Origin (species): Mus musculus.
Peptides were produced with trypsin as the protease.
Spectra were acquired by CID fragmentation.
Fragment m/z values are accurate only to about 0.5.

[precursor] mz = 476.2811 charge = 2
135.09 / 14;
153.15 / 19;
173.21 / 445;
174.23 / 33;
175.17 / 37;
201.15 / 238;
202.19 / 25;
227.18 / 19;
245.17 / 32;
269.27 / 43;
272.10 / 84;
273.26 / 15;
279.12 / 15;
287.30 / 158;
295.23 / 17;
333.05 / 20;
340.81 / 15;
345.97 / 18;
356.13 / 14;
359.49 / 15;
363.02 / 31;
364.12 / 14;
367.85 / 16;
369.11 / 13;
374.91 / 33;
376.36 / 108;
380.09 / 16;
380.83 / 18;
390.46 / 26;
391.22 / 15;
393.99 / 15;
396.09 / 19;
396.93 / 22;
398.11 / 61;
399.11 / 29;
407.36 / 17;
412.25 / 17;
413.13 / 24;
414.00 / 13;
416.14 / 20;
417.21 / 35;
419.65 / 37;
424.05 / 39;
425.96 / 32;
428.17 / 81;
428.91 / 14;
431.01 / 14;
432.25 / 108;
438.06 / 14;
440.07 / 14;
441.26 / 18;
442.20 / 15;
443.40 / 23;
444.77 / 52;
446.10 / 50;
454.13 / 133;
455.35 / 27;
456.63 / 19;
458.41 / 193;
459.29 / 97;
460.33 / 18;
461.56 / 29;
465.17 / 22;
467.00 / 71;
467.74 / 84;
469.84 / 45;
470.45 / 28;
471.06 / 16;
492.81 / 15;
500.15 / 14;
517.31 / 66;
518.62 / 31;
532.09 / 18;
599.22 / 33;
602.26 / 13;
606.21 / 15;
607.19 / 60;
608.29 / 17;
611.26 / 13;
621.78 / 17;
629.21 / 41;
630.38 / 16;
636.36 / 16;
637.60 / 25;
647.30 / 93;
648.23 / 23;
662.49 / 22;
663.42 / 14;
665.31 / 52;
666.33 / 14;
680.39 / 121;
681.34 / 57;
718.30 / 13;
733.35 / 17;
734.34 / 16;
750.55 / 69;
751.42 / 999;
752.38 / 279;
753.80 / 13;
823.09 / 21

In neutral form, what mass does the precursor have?
Taking the proton mass 1.00728 off the m/z and then multiplying by 2 gives 950.548 Da.

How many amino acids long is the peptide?
Residues: 8.

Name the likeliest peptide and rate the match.
TVAYTEK(+6)K(+6)
ID confidence: almost certain, 99%

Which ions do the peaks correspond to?
173.21 = a2, 201.15 = b2, 269.27 = y2-H2O, 272.10 = b3, 287.30 = y2, 376.36 = y6^2+, 417.21 = b4-H2O, 517.31 = y4, 647.30 = b6-H2O, 648.23 = b6-H2O isotope, 665.31 = b6, 666.33 = b6 isotope, 680.39 = y5, 681.34 = y5 isotope, 751.42 = y6, 752.38 = y6 isotope

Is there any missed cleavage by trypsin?
No, none.

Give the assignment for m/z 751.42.
The peak at m/z 751.42 comes from y6, that is, the last 6 residues (AYTEKK), charge 1+.

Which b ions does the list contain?
b2, b3 and b6.